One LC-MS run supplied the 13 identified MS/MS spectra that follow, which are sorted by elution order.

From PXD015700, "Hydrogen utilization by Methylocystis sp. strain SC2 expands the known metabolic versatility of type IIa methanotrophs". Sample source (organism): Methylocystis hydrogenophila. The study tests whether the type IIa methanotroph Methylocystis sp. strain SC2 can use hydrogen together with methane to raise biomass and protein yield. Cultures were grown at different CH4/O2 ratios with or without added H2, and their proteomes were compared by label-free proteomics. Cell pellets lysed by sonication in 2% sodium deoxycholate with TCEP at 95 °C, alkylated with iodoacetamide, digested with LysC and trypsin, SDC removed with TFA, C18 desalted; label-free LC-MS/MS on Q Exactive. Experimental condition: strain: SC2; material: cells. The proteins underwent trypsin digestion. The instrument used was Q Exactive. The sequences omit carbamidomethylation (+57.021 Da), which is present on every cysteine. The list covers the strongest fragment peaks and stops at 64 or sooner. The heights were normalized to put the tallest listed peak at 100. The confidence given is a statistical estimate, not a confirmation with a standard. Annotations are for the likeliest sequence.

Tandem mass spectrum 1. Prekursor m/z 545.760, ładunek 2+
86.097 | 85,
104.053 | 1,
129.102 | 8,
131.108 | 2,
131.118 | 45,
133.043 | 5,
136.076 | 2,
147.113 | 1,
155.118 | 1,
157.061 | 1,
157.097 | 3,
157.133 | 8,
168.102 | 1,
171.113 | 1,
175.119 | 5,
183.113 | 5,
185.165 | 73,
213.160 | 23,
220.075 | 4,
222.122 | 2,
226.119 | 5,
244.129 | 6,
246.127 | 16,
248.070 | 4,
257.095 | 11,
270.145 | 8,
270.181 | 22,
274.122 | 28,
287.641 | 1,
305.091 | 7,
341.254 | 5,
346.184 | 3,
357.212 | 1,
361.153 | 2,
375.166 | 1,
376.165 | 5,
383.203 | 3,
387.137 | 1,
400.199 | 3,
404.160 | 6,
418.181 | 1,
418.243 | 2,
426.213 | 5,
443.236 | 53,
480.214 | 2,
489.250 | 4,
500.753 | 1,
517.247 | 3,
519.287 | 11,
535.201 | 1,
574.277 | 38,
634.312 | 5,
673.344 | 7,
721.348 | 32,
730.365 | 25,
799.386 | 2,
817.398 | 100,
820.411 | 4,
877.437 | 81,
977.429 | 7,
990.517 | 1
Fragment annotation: 175.119 is y1 +R, 346.184 is y4 +GGG, 443.236 is y5 +P, 222.122 is y5(2+), 574.277 is y6 +M, 287.641 is y6(2+), 673.344 is y7 +V, 730.365 is y8 +G, 817.398 is y9 +S, 977.429 is y10 +C, 274.122 is b2 +LC, 361.153 is b3 +S, 517.247 is b5 +GV, 426.213 is y5-NH3, 799.386 is y9-H2O, 400.199 is y9-H2O(2+), 480.214 is y10-H2O(2+), 246.127 is a2, 489.250 is a5, 129.102 is int. GV-CO, 157.097 is int. GV, 220.075 is int. CS-CO, 226.119 is int. SGV-H2O, 244.129 is int. SGV, 248.070 is int. CS, 305.091 is int. CSG, 404.160 is int. CSGV, 86.097 is L/I immonium, 104.053 is M immonium, 133.043 is C(cam) immonium
Top hit: LCSGVMPGGGR
Match probability: 0.99
Also possible: none
Modified residues: only the fixed ones | Formula: C43H75N15O14S2 | Explained intensity: 55%
Probably co-isolated: VIGVSDTAATR (2+, m/z 545.30): 213.160 is b2, 270.181 is b3, 418.243 is y4, 519.287 is y5, 634.312 is y6, 721.348 is y7, 820.411 is y8, 877.437 is y9, 990.517 is y10

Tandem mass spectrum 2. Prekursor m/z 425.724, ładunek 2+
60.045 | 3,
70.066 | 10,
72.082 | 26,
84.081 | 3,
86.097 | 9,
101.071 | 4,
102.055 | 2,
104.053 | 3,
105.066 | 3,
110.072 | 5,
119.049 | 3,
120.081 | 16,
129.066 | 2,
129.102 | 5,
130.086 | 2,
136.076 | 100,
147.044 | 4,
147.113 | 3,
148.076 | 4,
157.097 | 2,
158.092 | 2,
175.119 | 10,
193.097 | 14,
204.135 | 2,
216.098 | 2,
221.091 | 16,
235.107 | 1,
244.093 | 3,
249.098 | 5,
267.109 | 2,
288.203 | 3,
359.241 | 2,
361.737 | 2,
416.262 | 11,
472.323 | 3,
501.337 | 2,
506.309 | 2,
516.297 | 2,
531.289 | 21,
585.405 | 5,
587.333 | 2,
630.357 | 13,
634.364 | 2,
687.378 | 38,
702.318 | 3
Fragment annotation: 175.119 is y1 +R, 288.203 is y2 +L, 416.262 is y3 +Q, 531.289 is y4 +D, 630.357 is y5 +V, 687.378 is y6 +G, 221.091 is b2 +YG, 158.092 is y1-NH3, 193.097 is a2, 129.102 is int. GV-CO, 157.097 is int. GV, 216.098 is int. DQ-CO, 244.093 is int. DQ, 72.082 is V immonium, 86.097 is L/I immonium, 101.071 is Q immonium, 136.076 is Y immonium
Top hit: YGVDQLR
Match probability: 0.99
Also possible: none
Modified residues: none | Formula: C37H59N11O12 | Explained intensity: 74%

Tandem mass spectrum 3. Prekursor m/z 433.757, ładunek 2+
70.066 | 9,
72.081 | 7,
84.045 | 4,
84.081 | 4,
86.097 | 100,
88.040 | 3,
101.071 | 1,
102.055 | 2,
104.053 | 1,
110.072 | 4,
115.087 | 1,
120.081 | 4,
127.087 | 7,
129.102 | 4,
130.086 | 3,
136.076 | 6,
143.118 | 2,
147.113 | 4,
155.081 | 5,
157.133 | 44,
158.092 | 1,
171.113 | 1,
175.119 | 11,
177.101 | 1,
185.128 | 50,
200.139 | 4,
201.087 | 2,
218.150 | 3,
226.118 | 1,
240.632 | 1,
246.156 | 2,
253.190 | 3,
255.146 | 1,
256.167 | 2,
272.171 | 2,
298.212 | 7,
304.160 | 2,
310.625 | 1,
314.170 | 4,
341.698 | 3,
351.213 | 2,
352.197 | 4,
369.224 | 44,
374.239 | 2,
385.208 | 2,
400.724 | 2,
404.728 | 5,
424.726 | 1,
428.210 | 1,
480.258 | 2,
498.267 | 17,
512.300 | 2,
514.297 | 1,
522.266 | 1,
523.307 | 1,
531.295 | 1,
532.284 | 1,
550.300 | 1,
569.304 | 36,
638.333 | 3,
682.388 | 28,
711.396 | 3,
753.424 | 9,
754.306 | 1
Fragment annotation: 175.119 is y1 +R, 272.171 is y2 +P, 369.224 is y3 +P, 498.267 is y4 +E, 569.304 is y5 +A, 682.388 is y6 +L, 341.698 is y6(2+), 753.424 is y7 +A, 185.128 is b2 +LA, 298.212 is b3 +L, 158.092 is y1-NH3, 255.146 is y2-NH3, 351.213 is y3-H2O, 352.197 is y3-NH3, 480.258 is y4-H2O, 240.632 is y4-H2O(2+), 157.133 is a2, 201.087 is int. AE, 256.167 is int. ALA, 314.170 is int. LAE, 385.208 is int. ALAE, 70.066 is P immonium, 84.045 is E-H2O immonium, 86.097 is L/I immonium, 102.055 is E immonium
Top hit: LALAEPPR
Match probability: 0.99
Also possible: none
Modified residues: none | Formula: C39H67N11O11 | Explained intensity: 79%

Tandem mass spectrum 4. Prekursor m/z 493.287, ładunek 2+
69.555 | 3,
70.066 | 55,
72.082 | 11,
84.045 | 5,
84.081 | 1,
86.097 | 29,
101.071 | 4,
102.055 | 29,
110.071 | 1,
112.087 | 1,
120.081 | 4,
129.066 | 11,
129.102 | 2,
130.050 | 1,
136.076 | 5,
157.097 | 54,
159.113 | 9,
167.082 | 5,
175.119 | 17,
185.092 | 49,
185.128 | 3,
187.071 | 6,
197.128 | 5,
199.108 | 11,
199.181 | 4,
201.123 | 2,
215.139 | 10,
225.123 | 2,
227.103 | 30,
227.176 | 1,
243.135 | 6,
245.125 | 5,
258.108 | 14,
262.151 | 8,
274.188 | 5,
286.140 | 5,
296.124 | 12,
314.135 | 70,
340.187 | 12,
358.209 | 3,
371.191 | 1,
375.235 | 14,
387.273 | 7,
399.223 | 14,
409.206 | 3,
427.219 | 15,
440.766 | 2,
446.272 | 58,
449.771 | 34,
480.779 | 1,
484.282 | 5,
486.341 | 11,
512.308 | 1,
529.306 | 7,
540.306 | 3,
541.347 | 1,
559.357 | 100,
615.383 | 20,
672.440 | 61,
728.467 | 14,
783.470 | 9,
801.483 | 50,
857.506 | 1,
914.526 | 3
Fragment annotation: 175.119 is y1 +R, 274.188 is y2 +V, 387.273 is y3 +I, 486.341 is y4 +V, 615.383 is y5 +E, 728.467 is y6 +L, 857.506 is y7 +E, 914.526 is y8 +G, 129.066 is b2 +AG, 258.108 is b3 +E, 371.191 is b4 +L, 101.071 is a2, 484.282 is parent-H2O(2+), 72.082 is V immonium, 84.045 is E-H2O immonium, 86.097 is L/I immonium, 102.055 is E immonium, 112.087 is R-NH3 immonium
Top hit: AGELEVIVR
Match probability: 0.99
Also possible: none
Modified residues: none | Formula: C43H76N12O14 | Explained intensity: 20%

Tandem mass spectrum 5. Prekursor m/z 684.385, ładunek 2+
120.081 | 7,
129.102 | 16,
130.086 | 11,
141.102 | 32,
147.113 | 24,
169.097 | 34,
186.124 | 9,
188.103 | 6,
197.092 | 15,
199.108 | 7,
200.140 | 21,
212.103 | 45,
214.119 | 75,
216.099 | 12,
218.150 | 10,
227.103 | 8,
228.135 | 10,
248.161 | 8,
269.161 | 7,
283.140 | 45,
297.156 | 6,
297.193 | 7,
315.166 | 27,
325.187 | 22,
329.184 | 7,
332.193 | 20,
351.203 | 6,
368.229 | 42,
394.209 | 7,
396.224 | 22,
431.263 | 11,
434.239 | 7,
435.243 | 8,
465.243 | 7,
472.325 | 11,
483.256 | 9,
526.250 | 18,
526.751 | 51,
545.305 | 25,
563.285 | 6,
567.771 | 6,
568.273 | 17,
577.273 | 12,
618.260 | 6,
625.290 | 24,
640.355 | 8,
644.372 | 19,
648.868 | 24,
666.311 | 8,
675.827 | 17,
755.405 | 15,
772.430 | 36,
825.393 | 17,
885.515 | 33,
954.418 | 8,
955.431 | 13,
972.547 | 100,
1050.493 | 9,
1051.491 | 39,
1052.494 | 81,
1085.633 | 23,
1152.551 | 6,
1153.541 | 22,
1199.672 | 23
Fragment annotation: 147.113 is y1 +K, 218.150 is y2 +A, 332.193 is y3 +N, 431.263 is y4 +V, 545.305 is y5 +N, 644.372 is y6 +V, 772.430 is y7 +Q, 885.515 is y8 +I, 972.547 is y9 +S, 1085.633 is y10 +I, 1199.672 is y11 +N, 648.868 is y12(2+) +P, 169.097 is b2 +AP, 283.140 is b3 +N, 396.224 is b4 +I, 483.256 is b5 +S, 129.102 is y1-H2O, 130.086 is y1-NH3, 200.140 is y2-H2O, 315.166 is y3-NH3, 755.405 is y7-NH3, 640.355 is y12-NH3(2+), 465.243 is b5-H2O, 141.102 is a2, 368.229 is a4, 186.124 is int. VN-CO, 212.103 is int. PN, 214.119 is int. VN, 228.135 is int. NI, 325.187 is int. PNI, 329.184 is int. SIQ
Top hit: APNISIQVNVNAK
Match probability: 0.99
Also possible: none
Modified residues: none | Formula: C59H102N18O19 | Explained intensity: 62%

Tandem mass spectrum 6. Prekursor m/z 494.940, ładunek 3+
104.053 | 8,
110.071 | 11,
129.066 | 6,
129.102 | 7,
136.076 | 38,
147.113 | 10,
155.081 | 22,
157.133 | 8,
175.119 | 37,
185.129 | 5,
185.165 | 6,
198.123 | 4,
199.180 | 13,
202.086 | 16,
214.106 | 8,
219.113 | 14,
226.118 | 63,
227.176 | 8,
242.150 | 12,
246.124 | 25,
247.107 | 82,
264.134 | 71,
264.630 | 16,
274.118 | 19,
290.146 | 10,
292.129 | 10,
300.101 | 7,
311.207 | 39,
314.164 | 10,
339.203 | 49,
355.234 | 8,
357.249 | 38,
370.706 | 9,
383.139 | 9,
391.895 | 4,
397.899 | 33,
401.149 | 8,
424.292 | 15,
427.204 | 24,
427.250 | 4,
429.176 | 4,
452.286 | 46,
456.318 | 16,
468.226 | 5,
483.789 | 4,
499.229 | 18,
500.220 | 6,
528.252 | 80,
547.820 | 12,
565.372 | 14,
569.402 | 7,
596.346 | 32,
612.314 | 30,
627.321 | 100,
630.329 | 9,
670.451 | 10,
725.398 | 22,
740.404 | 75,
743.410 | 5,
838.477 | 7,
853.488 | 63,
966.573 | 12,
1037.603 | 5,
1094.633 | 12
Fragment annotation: 175.119 is y1 +R, 290.146 is y2 +D, 427.204 is y3 +H, 214.106 is y3(2+), 528.252 is y4 +T, 264.630 is y4(2+), 627.321 is y5 +V, 314.164 is y5(2+), 740.404 is y6 +I, 370.706 is y6(2+), 853.488 is y7 +L, 427.250 is y7(2+), 966.573 is y8 +I, 483.789 is y8(2+), 1037.603 is y9 +A, 1094.633 is y10 +G, 547.820 is y10(2+), 596.346 is y11(2+) +P, 397.899 is y11(3+), 292.129 is b2 +QY, 630.329 is b6, 743.410 is b7 +L, 274.118 is b2-H2O, 429.176 is b4-NH3, 499.229 is b5-H2O, 612.314 is b6-H2O, 725.398 is b7-H2O, 838.477 is b8-H2O, 264.134 is a2, 129.066 is int. GA, 155.081 is int. PG, 157.133 is int. AI-CO, 185.129 is int. AI, 199.180 is int. IL-CO, 226.118 is int. PGA, 227.176 is int. IL, 242.150 is int. GAI, 339.203 is int. PGAI, 355.234 is int. GAIL, 452.286 is int. PGAIL, 565.372 is int. PGAILI, 110.071 is H immonium, 136.076 is Y immonium
Top hit: QYPGAILIVTHDR
Match probability: 0.99
Also possible: none
Modified residues: none | Formula: C67H107N19O19 | Explained intensity: 75%

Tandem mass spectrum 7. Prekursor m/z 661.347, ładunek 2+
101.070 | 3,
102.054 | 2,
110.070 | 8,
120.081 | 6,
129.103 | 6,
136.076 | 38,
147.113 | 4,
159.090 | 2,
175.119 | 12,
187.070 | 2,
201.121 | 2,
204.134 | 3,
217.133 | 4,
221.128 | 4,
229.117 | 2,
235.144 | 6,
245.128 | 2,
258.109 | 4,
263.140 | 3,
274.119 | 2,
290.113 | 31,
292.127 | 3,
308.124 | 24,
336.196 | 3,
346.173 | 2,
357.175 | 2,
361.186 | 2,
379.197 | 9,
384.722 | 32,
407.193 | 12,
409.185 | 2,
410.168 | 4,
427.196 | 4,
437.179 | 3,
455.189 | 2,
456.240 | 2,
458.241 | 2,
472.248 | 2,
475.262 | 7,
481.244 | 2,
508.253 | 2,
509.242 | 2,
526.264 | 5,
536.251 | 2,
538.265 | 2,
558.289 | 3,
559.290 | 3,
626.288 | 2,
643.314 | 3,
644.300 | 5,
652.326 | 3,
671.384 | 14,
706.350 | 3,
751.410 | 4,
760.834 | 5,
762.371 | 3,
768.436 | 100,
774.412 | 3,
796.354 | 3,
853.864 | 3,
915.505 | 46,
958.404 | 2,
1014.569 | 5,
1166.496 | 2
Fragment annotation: 175.119 is y1 +R, 671.384 is y6, 336.196 is y6(2+), 768.436 is y7 +P, 384.722 is y7(2+), 915.505 is y8 +F, 1014.569 is y9 +V, 308.124 is b3 +GSY, 407.193 is b4 +V, 751.410 is y7-NH3, 290.113 is b3-H2O, 536.251 is b5-H2O, 379.197 is a4, 201.121 is int. SL, 217.133 is int. FP-CO, 235.144 is int. YV-CO, 245.128 is int. FP, 263.140 is int. YV, 101.070 is Q immonium, 120.081 is F immonium, 136.076 is Y immonium
Top hit: GSYVFPPAQSLR
Match probability: 0.90
Also possible: none
Modified residues: none | Formula: C61H92N16O17 | Explained intensity: 73%
Probably co-isolated: AGEVVIDAAIDAPDAAHAHDAEAMER (4+, m/z 662.06): 258.109 is b3, 357.175 is b4, 958.404 is y8, 1166.496 is y10

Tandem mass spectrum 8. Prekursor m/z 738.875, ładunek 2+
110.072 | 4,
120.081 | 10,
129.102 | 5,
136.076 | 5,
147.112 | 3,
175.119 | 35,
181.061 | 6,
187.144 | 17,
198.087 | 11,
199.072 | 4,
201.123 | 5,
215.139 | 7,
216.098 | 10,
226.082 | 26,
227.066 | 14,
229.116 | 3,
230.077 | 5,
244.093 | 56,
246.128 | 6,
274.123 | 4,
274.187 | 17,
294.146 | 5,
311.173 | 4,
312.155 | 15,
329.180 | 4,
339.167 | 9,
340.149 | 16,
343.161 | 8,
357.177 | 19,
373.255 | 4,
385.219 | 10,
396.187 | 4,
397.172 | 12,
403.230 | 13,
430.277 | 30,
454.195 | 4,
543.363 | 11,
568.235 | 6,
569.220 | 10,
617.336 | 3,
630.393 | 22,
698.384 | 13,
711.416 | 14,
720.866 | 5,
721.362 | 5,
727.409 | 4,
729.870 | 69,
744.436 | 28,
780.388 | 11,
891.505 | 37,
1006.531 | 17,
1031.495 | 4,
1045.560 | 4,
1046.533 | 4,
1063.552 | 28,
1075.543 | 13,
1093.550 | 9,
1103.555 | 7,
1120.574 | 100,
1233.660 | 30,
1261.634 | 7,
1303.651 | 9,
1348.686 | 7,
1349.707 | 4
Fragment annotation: 175.119 is y1 +R, 274.187 is y2 +V, 373.255 is y3 +V, 430.277 is y4 +G, 543.363 is y5 +L, 630.393 is y6 +S, 744.436 is y7 +N, 891.505 is y8 +F, 1006.531 is y9 +D, 1063.552 is y10 +G, 1120.574 is y11 +G, 1233.660 is y12 +I, 617.336 is y12(2+), 1348.686 is y13 +D, 244.093 is b2 +QD, 357.177 is b3 +I, 727.409 is y7-NH3, 1046.533 is y10-NH3, 1103.555 is y11-NH3, 226.082 is b2-H2O, 227.066 is b2-NH3, 339.167 is b3-H2O, 340.149 is b3-NH3, 396.187 is b4-H2O, 397.172 is b4-NH3, 454.195 is b5-NH3, 568.235 is b6-H2O, 569.220 is b6-NH3, 216.098 is a2, 329.180 is a3, 729.870 is parent-H2O(2+), 201.123 is int. SL, 229.116 is int. DI, 230.077 is int. GGD, 343.161 is int. DIGG, 120.081 is F immonium
Top hit: QDIGGDFNSLGVVR
Match probability: 0.99
Also possible: none
Modified residues: none | Formula: C63H101N19O22 | Explained intensity: 76%

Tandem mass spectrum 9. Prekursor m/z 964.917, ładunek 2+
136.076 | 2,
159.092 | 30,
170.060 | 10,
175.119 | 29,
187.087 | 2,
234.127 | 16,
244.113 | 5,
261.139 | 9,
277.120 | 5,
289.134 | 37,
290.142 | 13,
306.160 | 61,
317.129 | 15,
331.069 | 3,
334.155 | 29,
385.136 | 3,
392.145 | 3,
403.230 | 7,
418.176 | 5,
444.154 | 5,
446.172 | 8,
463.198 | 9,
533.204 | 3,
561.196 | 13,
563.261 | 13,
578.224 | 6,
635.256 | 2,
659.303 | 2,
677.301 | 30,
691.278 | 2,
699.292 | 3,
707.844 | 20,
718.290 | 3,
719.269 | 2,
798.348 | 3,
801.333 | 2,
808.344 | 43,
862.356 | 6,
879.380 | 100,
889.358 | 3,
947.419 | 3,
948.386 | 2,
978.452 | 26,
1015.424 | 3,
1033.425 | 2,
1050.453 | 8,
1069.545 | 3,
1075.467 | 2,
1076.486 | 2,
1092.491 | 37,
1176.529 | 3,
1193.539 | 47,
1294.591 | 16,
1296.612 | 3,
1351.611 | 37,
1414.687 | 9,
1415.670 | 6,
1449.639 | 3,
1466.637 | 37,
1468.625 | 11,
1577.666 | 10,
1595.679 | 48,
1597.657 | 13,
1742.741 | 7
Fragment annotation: 175.119 is y1 +R, 290.142 is y2 +D, 403.230 is y3 +I, 563.261 is y4 +C, 677.301 is y5 +N, 808.344 is y6 +M, 879.380 is y7 +A, 978.452 is y8 +V, 1092.491 is y9 +N, 1193.539 is y10 +T, 1294.591 is y11 +T, 1351.611 is y12 +G, 1466.637 is y13 +D, 1595.679 is y14 +E, 798.348 is y14(2+), 1742.741 is y15 +F, 334.155 is b2 +WF, 463.198 is b3 +E, 578.224 is b4 +D, 1050.453 is b9, 862.356 is y7-NH3, 1075.467 is y9-NH3, 1577.666 is y14-H2O, 718.290 is b6-H2O, 1033.425 is b9-NH3, 306.160 is a2, 277.120 is int. FE, 317.129 is int. AMN, 392.145 is int. FED, 159.092 is W immonium
Top hit: WFEDGTTNVAMNCIDR
Match probability: 0.99
Also possible: none
Modified residues: only the fixed ones | Formula: C81H121N23O28S2 | Explained intensity: 76%

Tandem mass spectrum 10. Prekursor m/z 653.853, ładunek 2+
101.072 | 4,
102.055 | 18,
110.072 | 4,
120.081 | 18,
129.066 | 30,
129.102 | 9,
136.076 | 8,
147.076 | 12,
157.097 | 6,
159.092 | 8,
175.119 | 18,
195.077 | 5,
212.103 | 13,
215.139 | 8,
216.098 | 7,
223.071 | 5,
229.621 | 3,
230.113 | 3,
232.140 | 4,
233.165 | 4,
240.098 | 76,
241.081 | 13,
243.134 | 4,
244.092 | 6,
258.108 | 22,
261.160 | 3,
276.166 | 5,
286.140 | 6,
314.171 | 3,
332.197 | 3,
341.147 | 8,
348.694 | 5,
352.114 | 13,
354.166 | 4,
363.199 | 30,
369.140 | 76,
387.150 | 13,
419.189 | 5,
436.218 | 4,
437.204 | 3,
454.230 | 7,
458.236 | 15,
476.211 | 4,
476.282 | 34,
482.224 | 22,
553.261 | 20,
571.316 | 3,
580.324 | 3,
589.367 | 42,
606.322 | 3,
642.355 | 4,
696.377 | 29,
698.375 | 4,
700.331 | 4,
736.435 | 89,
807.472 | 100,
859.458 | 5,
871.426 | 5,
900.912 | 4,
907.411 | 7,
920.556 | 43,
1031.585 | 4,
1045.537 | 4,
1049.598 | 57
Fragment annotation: 175.119 is y1 +R, 276.166 is y2 +T, 363.199 is y3 +S, 476.282 is y4 +L, 589.367 is y5 +L, 736.435 is y6 +F, 807.472 is y7 +A, 920.556 is y8 +L, 1049.598 is y9 +E, 258.108 is b2 +EQ, 387.150 is b3 +E, 1031.585 is y9-H2O, 580.324 is y10-H2O(2+), 240.098 is b2-H2O, 241.081 is b2-NH3, 369.140 is b3-H2O, 482.224 is b4-H2O, 553.261 is b5-H2O, 700.331 is b6-H2O, 102.055 is a1, 230.113 is a2, 215.139 is int. EL-CO, 233.165 is int. FL-CO, 243.134 is int. EL, 261.160 is int. FL, 314.171 is int. ELA, 332.197 is int. LAF, 101.072 is Q immonium, 120.081 is F immonium
Top hit: EQELAFLLSTR
Match probability: 0.99
Also possible: none
Modified residues: none | Formula: C58H95N15O19 | Explained intensity: 74%

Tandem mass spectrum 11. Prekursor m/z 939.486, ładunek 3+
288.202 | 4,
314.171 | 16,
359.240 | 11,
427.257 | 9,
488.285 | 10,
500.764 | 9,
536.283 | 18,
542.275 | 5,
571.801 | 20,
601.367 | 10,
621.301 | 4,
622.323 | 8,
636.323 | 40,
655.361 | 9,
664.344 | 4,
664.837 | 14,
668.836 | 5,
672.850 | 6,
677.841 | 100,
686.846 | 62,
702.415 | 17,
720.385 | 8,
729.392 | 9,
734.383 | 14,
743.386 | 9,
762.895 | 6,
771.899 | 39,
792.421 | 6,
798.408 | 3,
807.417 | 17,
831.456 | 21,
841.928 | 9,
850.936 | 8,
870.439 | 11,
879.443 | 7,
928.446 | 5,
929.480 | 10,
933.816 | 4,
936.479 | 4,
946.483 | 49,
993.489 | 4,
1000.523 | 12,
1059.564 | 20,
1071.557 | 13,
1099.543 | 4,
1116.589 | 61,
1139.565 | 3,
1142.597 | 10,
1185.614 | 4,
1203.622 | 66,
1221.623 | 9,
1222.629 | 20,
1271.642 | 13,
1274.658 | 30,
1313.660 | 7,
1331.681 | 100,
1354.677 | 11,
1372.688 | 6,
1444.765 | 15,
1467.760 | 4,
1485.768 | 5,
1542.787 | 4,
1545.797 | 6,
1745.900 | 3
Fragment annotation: 288.202 is y2 +IR, 359.240 is y3 +A, 488.285 is y4 +E, 601.367 is y5 +L, 702.415 is y6 +T, 831.456 is y7 +E, 946.483 is y8 +D, 1059.564 is y9 +L, 1116.589 is y10 +G, 1203.622 is y11 +S, 1274.658 is y12 +A, 1331.681 is y13 +G, 1444.765 is y14 +I, 1745.900 is y17 +AET, 314.171 is b3 +LAE, 427.257 is b4 +L, 655.361 is b6 +ID, 792.421 is b7 +H, 929.480 is b8 +H, 1000.523 is b9 +A, 500.764 is b9(2+), 1071.557 is b10 +A, 536.283 is b10(2+), 1142.597 is b11 +A, 571.801 is b11(2+), 1271.642 is b12 +E, 636.323 is b12(2+), 1372.688 is b13 +T, 686.846 is b13(2+), 1485.768 is b14 +I, 743.386 is b14(2+), 1542.787 is b15 +G, 771.899 is b15(2+), 807.417 is b16(2+) +A, 850.936 is b17(2+) +S, 879.443 is b18(2+) +G, 1185.614 is y11-H2O, 1313.660 is y13-H2O, 1354.677 is b13-H2O, 677.841 is b13-H2O(2+), 1467.760 is b14-H2O, 734.383 is b14-H2O(2+), 762.895 is b15-H2O(2+), 798.408 is b16-H2O(2+), 841.928 is b17-H2O(2+), 870.439 is b18-H2O(2+), 933.816 is parent-NH3(3+)
Top hit: LAELIDHHAAAETIGASGLDETLEAIR
Match probability: 0.99
Also possible: none
Modified residues: none | Formula: C121H198N34O43 | Explained intensity: 89%

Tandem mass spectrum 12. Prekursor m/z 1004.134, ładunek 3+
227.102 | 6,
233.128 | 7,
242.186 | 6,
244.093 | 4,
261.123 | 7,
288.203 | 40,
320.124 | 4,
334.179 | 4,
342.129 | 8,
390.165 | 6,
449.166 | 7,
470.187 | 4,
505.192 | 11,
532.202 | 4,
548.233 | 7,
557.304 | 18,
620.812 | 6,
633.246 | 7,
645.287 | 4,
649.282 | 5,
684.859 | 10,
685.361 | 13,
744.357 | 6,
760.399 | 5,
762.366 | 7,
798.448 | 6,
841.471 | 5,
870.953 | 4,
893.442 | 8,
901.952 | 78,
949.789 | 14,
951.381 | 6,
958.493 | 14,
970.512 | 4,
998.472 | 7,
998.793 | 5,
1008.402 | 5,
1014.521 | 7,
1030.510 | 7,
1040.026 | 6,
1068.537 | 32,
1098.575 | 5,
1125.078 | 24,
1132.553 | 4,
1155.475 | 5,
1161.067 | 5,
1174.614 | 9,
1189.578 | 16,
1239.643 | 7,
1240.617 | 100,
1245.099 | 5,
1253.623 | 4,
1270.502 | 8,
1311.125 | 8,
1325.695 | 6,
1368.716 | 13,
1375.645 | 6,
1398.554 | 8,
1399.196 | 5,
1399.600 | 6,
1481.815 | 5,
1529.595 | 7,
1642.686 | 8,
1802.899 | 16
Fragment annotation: 288.203 is y2 +LR, 557.304 is y5 +PGD, 685.361 is y6 +Q, 798.448 is y7 +L, 1014.521 is y9 +SE, 1240.617 is y11 +PE, 620.812 is y11(2+), 1368.716 is y12 +K, 684.859 is y12(2+), 870.953 is y15(2+) +QML, 1030.510 is y18(2+) +GFD, 1132.553 is y20(2+) +GF, 1161.067 is y21(2+) +G, 1189.578 is y22(2+) +G, 1311.125 is y24(2+) +DQ, 1375.645 is y25(2+) +E, 261.123 is b2 +YP, 390.165 is b3 +E, 505.192 is b4 +D, 633.246 is b5 +Q, 951.381 is b9, 1008.402 is b10 +G, 1155.475 is b11 +F, 1270.502 is b12 +D, 1398.554 is b13 +Q, 1529.595 is b14 +M, 1642.686 is b15 +L, 334.179 is y6-H2O(2+), 1245.099 is y23-NH3(2+), 233.128 is a2, 227.102 is int. PE, 242.186 is int. LK, 244.093 is int. DQ, 320.124 is int. GFD, 342.129 is int. PED, 470.187 is int. PEDQ
Top hit: YPEDQGGGFGFDQMLKPESELQPGDLR
Match probability: 0.95
Also possible: none
Modified residues: none | Formula: C132H196N34O45S | Explained intensity: 56%

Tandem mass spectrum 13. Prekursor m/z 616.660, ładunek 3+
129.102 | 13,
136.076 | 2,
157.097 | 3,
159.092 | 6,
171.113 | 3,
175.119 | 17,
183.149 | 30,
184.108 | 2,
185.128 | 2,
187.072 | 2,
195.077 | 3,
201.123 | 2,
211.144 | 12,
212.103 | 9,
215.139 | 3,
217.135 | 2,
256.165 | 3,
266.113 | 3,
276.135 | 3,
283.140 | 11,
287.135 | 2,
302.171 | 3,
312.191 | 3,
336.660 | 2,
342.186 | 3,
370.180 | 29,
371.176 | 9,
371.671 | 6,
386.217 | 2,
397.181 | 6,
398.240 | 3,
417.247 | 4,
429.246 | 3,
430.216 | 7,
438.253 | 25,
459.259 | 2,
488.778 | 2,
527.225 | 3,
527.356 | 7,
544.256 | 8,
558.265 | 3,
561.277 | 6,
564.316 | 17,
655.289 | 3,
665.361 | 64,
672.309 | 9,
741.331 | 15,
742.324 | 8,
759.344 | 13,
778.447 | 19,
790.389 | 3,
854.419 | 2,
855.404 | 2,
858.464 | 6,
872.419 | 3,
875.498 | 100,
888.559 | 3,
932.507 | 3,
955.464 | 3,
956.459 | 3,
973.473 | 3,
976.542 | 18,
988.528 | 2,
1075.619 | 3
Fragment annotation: 175.119 is y1 +R, 417.247 is y3 +LE, 564.316 is y4 +F, 665.361 is y5 +T, 778.447 is y6 +I, 875.498 is y7 +P, 438.253 is y7(2+), 976.542 is y8 +T, 488.778 is y8(2+), 759.344 is b7, 872.419 is b8 +L, 973.473 is b9 +T, 287.135 is y2-NH3, 858.464 is y7-NH3, 429.246 is y7-H2O(2+), 741.331 is b7-H2O, 742.324 is b7-NH3, 854.419 is b8-H2O, 855.404 is b8-NH3, 955.464 is b9-H2O, 956.459 is b9-NH3, 183.149 is int. PL-CO, 211.144 is int. PL, 215.139 is int. LT, 276.135 is int. FQ, 312.191 is int. PLT, 459.259 is int. PITF
Top hit: NSANFQPLTPITFLER
Match probability: 0.99
Also possible: none
Modified residues: none | Formula: C84H130N22O25 | Explained intensity: 67%